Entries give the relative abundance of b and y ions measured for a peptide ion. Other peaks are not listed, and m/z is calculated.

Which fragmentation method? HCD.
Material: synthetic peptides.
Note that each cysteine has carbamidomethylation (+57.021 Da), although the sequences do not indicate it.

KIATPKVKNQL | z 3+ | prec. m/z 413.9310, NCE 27
998.599	1 (y9)
927.562	2 (y8)
826.515	11 (y7)
738.487	2 (b7)
729.462	4 (y6)
639.419	4 (b6)
601.367	22 (y5)
556.345	55 (y10^2)
554.846	9 (b10^2)
511.324	3 (b5)
502.298	12 (y4)
499.803	28 (y9^2)
464.285	10 (y8^2)
433.795	2 (b8^2)
414.271	100 (b4)
413.761	27 (y7^2)
374.203	4 (y3)
369.747	3 (b7^2)
365.235	4 (y6^2)
320.213	2 (b6^2)
313.223	3 (b3)
301.187	2 (y5^2)
260.160	3 (y2)
256.166	1 (b5^2)
242.186	2 (b2)
132.102	13 (y1)

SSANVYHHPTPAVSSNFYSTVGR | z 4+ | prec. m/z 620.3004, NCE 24
1094.501	3 (b10)
980.453	2 (b18^2)
898.921	50 (b17^2)
896.401	2 (b8)
829.420	8 (y7)
825.387	92 (b16^2)
768.365	12 (b15^2)
724.849	19 (b14^2)
682.982	2 (b19^3)
682.352	59 (y6)
681.333	26 (b13^2)
631.799	10 (b12^2)
599.617	8 (b17^3)
550.594	1 (b16^3)
547.754	2 (b10^2)
519.289	100 (y5)
483.569	2 (b14^3)
459.220	2 (b5)
432.257	21 (y4)
415.214	4 (y7^2)
341.680	8 (y6^2)
331.209	10 (y3)
260.148	3 (y5^2)
232.140	7 (y2)
175.071	1 (b2)

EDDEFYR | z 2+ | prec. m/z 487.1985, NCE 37
844.347	12 (y6)
729.320	32 (y5)
614.293	41 (y4)
485.251	84 (y3)
360.104	6 (b3)
338.182	100 (y2)
245.077	36 (b2)
175.119	90 (y1)

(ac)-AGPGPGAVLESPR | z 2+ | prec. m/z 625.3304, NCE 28
1079.584	3 (y11)
982.532	19 (y10)
925.510	40 (y9)
828.457	11 (y8)
771.436	10 (y7)
700.399	27 (y6)
649.330	5 (b8)
601.330	30 (y5)
568.807	100 (y12^2)
550.262	9 (b7)
540.296	88 (y11^2)
491.769	10 (y10^2)
488.246	12 (y4)
479.225	6 (b6)
463.259	52 (y9^2)
422.203	2 (b5)
359.204	21 (y3)
325.151	14 (b4)
272.172	9 (y2)
268.129	19 (b3)
175.119	2 (y1)
171.076	2 (b2)

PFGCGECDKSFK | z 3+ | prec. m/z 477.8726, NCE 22
970.430	3 (y8)
923.302	3 (b8)
784.366	6 (y6)
667.779	84 (y11^2)
648.245	4 (b6)
643.252	4 (b11^2)
624.335	3 (y5)
594.245	100 (y10^2)
569.718	2 (b10^2)
565.734	8 (y9^2)
519.202	3 (b5)
509.308	3 (y4)
485.719	4 (y8^2)
462.181	3 (b4)
392.687	7 (y6^2)
381.213	3 (y3)
302.150	2 (b3)
255.158	3 (y4^2)
245.128	13 (b2)
147.113	6 (y1)

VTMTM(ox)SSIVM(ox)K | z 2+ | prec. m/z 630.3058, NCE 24
1160.536	13 (y10)
1113.499	6 (b10)
1059.488	72 (y9)
966.463	7 (b9)
928.448	83 (y8)
867.395	9 (b8)
827.400	43 (y7)
680.365	51 (y6)
667.279	4 (b6)
593.333	18 (y5)
580.772	55 (y10^2)
580.247	7 (b5)
530.248	100 (y9^2)
506.301	14 (y4)
464.728	34 (y8^2)
433.212	10 (b4)
414.204	3 (y7^2)
393.217	24 (y3)
332.164	5 (b3)
294.148	28 (y2)
201.123	43 (b2)
147.113	17 (y1)

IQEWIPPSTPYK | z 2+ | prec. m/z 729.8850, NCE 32
1217.620	8 (y10)
1088.578	5 (y9)
902.498	10 (y8)
789.414	100 (y7)
692.361	8 (y6)
670.356	2 (b5)
595.309	2 (y5)
557.272	10 (b4)
508.277	3 (y4)
407.229	10 (y3)
395.211	2 (y7^2)
371.193	23 (b3)
242.150	25 (b2)
147.113	2 (y1)

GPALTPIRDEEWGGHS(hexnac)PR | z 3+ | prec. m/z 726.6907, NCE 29
1365.680	1 (b12)
1179.600	9 (b11)
1128.507	2 (y8)
1050.558	2 (b10)
1012.495	36 (y16^2)
999.464	7 (y7)
976.977	43 (y15^2)
920.435	92 (y14^2)
869.911	100 (y13^2)
821.384	2 (y12^2)
813.385	13 (y6)
808.894	4 (b15^2)
764.842	2 (y11^2)
756.363	4 (y5)
740.365	3 (b14^2)
699.342	2 (y4)
683.344	2 (b12^2)
590.304	2 (b11^2)
562.283	7 (y3)
500.236	5 (y7^2)
440.250	16 (b5)
407.196	2 (y6^2)
350.175	2 (y4^2)
339.203	12 (b4)
272.172	6 (y2)
226.119	45 (b3)
155.081	26 (b2)

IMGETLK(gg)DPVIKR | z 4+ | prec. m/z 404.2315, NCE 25
969.584	3 (y7)
727.446	10 (y6)
685.394	57 (y11^2)
656.883	18 (y10^2)
645.328	2 (b6)
612.419	27 (y5)
592.362	44 (y9^2)
541.838	23 (y8^2)
532.244	4 (b5)
515.366	7 (y4)
501.750	1 (b8^2)
500.945	31 (y12^3)
485.296	36 (y7^2)
457.265	15 (y11^3)
438.258	6 (y10^3)
431.196	1 (b4)
416.298	24 (y3)
395.243	8 (y9^3)
364.227	8 (y6^2)
361.561	2 (y8^3)
306.713	100 (y5^2)
303.214	7 (y2)
302.153	2 (b3)
245.132	9 (b2)
208.653	1 (y3^2)
175.119	5 (y1)

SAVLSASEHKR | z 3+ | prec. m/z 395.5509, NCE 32
927.501	11 (y8)
814.417	100 (y7)
727.385	38 (y6)
656.347	58 (y5)
616.330	2 (b7)
569.315	19 (y4)
513.788	8 (y9^2)
464.254	52 (y8^2)
440.273	30 (y3)
407.712	93 (y7^2)
364.196	34 (y6^2)
328.677	29 (y5^2)
303.214	14 (y2)
285.161	4 (y4^2)
258.145	14 (b3)
220.640	7 (y3^2)
175.119	51 (y1)
159.076	65 (b2)

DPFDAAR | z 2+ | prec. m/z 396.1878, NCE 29
676.341	4 (y6)
579.289	100 (y5)
475.182	3 (b4)
432.220	96 (y4)
360.155	6 (b3)
338.674	55 (y6^2)
317.193	49 (y3)
290.148	3 (y5^2)
246.156	5 (y2)
213.087	20 (b2)
175.119	12 (y1)

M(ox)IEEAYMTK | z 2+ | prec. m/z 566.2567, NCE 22
984.471	8 (y8)
884.353	3 (b7)
871.387	100 (y7)
753.312	5 (b6)
742.344	28 (y6)
613.301	15 (y5)
590.249	6 (b5)
542.264	16 (y4)
519.212	6 (b4)
436.197	2 (y7^2)
390.169	17 (b3)
379.201	12 (y3)
261.127	50 (b2)
248.160	14 (y2)
147.113	7 (y1)

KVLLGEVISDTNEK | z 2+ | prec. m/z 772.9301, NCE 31
1416.758	15 (y13)
1398.747	5 (b13)
1317.690	55 (y12)
1269.705	3 (b12)
1204.606	52 (y11)
1155.662	3 (b11)
1091.521	100 (y10)
1054.614	10 (b10)
1034.500	18 (y9)
939.587	3 (b9)
905.457	28 (y8)
852.555	17 (b8)
806.389	44 (y7)
739.471	22 (b7)
699.877	2 (b13^2)
693.305	53 (y6)
659.348	1 (y12^2)
640.403	16 (b6)
606.273	17 (y5)
602.806	1 (y11^2)
578.335	1 (b11^2)
511.360	8 (b5)
491.246	47 (y4)
454.339	35 (b4)
390.198	16 (y3)
341.255	32 (b3)
276.155	11 (y2)
228.171	20 (b2)
147.113	15 (y1)

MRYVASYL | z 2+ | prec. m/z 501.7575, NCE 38
871.413	19 (b7)
708.350	100 (b6)
621.318	49 (b5)
550.281	29 (b4)
451.212	15 (b3)
295.165	24 (y2)
288.149	27 (b2)
132.102	90 (y1)